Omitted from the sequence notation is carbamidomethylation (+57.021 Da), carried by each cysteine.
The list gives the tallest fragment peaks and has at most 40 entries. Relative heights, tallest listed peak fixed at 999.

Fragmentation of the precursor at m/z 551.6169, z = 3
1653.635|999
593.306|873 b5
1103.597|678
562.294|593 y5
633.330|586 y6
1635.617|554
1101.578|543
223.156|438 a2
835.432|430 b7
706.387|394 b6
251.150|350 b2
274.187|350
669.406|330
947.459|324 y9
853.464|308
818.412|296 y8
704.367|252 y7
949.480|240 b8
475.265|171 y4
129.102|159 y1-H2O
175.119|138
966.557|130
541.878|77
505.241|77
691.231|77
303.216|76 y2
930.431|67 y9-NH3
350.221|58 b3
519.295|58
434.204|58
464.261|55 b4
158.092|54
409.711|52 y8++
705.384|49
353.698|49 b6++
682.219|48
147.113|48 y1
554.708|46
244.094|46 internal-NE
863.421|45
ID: HIVNEIENAASGDRK - 0.99
Mods: none
Elemental formula: C68H113N23O25
Precursor mass error: +0.6 ppm
Explained intensity: 55%
Bonds covered: 12 of 14
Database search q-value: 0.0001
Precursor neutral mass: 1651.829 Da

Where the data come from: The study covers Spodoptera frugiperda and Trichoplusia ni. Protease used: trypsin. Processing: isotope clusters collapsed and converted to charge 1; other peaks left as measured.